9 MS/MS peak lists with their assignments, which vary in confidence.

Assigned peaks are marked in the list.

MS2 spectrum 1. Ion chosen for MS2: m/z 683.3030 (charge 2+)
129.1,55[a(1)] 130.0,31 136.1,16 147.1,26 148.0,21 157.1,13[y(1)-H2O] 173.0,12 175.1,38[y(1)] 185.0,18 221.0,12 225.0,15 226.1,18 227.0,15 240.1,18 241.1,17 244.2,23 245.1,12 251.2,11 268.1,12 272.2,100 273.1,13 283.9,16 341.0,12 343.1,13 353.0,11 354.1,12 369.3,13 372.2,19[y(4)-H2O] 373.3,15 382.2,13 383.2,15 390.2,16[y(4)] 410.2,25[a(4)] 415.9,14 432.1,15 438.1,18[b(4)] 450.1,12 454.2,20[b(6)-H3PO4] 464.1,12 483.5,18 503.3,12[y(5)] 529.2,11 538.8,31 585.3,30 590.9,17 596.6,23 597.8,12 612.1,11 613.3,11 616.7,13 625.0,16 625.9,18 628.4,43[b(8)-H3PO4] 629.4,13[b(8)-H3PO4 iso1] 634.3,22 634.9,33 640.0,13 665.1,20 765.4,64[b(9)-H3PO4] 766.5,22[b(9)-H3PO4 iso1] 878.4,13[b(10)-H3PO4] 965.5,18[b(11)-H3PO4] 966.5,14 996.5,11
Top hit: RGGS[+79.9663]GGSSHLSAGR [50%]; or RGGSGGSS[+79.9663]HLSAGR [25%]; or RGGSGGS[+79.9663]SHLSAGR [15%]; or something unlisted [10%]
The fragments leave the site open.

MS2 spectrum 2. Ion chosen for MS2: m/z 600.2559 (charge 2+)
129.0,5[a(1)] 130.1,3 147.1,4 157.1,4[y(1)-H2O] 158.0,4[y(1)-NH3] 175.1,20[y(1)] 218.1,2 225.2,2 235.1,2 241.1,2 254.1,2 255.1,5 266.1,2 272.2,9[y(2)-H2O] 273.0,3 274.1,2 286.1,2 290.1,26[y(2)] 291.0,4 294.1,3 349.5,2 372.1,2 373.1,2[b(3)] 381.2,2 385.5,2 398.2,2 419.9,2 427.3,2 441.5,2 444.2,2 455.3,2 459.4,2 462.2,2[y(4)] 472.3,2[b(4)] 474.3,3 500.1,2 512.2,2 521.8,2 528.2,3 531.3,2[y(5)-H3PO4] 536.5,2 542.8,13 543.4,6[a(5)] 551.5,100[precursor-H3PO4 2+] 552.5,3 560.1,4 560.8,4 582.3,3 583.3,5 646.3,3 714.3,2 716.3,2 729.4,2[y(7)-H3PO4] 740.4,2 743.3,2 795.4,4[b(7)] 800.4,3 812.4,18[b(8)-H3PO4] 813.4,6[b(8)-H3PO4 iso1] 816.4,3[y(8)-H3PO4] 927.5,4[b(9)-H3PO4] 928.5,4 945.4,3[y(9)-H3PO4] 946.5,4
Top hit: RESVVS[+79.9663]GDDR [99%]
Formula: C43H75N16O22P
Precursor error: -0.6 ppm
Source protein: Microtubule-associated protein 1B (Map1b, P14873)
Location: 987-996

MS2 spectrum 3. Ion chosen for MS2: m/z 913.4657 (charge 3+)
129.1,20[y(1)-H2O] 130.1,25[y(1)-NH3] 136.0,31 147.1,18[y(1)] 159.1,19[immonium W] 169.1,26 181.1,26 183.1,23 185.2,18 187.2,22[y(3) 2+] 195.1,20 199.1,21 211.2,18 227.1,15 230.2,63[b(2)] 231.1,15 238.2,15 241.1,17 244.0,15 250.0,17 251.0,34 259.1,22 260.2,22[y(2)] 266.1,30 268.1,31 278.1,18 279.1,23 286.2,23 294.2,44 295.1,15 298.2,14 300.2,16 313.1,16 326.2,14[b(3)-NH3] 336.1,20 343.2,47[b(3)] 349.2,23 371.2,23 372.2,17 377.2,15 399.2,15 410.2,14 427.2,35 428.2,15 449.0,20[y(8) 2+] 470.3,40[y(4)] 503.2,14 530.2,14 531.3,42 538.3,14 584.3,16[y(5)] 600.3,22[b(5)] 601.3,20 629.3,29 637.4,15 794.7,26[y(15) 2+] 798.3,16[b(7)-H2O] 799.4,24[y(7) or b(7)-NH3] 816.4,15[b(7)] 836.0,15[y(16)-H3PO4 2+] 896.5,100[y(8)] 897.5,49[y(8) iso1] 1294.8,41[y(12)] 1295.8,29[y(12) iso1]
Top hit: TQLWASEPGT[+79.9663]PPVPTSLPSQNPILK [90%]; or TQLWAS[+79.9663]EPGTPPVPTSLPSQNPILK [5%]
The fragments leave the site open.
Formula: C121H193N30O40P
Precursor error: +0.9 ppm
Source protein: Serrate RNA effector molecule homolog (Srrt, Q99MR6)
Location: 534-558

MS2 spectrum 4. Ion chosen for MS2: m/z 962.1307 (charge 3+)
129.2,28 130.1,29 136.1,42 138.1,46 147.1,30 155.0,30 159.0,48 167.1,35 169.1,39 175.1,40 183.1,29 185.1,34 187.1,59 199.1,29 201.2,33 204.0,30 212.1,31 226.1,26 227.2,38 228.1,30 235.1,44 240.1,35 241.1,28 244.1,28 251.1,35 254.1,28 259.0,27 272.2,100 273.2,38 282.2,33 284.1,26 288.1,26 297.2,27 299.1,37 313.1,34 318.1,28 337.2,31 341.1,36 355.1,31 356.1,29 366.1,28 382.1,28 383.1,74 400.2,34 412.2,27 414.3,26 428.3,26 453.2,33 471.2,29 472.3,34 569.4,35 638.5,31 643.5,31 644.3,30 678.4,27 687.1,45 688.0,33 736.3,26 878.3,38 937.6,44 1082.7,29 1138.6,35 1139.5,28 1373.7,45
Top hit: unknown

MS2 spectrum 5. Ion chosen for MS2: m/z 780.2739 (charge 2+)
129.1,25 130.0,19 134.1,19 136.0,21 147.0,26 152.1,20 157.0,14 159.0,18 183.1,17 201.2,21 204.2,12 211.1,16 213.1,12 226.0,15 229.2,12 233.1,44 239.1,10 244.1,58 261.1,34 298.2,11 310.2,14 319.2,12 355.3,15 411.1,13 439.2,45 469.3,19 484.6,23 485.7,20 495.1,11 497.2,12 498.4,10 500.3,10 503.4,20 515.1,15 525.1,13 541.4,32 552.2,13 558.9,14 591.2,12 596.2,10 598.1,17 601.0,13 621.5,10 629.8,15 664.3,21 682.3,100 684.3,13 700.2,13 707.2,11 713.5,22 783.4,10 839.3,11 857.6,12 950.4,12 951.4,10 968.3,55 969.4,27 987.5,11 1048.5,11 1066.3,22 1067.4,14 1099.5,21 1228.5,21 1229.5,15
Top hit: none found

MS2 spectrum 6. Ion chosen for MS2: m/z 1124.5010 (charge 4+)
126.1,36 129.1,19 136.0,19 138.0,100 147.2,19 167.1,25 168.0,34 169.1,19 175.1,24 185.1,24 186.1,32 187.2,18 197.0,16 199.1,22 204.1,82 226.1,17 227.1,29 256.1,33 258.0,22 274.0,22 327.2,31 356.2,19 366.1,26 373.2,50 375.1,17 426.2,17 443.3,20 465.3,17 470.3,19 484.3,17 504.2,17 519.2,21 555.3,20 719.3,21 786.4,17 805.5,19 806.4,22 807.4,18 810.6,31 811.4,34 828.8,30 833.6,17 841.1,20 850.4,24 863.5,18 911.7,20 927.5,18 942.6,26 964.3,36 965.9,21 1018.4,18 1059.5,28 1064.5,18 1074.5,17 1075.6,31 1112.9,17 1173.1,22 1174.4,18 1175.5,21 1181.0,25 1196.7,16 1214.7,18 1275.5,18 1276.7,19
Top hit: no reliable match

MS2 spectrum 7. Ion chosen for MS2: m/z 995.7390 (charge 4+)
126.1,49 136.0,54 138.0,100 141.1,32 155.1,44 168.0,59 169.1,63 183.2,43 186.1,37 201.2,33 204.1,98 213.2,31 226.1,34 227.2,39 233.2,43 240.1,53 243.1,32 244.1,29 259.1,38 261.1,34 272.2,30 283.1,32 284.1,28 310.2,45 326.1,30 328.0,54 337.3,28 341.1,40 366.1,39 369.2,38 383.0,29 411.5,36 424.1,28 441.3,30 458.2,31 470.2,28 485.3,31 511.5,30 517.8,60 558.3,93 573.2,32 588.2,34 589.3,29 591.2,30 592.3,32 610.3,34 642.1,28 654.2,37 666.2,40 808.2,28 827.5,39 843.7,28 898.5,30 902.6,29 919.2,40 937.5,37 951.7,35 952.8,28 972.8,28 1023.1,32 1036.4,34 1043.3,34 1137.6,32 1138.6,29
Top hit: not identified

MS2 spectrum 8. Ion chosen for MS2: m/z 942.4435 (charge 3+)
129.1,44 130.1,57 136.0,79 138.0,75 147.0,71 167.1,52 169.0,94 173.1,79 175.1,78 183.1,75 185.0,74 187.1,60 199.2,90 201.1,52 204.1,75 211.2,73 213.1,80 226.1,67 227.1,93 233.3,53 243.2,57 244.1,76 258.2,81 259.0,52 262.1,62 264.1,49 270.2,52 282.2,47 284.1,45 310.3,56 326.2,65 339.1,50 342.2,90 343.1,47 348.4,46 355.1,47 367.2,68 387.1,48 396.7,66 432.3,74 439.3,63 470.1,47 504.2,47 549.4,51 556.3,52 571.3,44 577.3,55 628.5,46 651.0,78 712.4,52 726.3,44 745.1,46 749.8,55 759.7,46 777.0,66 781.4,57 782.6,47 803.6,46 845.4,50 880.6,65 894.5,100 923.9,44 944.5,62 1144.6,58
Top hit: unassigned

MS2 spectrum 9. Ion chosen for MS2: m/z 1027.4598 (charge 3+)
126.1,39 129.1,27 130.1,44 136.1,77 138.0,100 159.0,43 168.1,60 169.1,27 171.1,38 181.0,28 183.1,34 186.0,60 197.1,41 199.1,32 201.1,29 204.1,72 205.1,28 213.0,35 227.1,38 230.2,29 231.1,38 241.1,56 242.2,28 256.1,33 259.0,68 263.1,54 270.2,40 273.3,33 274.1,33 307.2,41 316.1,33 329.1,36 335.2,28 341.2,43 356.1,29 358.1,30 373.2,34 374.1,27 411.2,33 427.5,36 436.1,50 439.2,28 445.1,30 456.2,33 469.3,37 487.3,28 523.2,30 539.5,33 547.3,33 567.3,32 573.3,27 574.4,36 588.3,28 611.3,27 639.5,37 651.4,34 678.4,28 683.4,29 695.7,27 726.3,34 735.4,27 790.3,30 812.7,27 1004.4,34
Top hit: no peptide assigned

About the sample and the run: Sample source (organism): Mus musculus. The measurements were made on Orbitrap Fusion Lumos. MS2 resolution: low (0.5 m/z tolerance).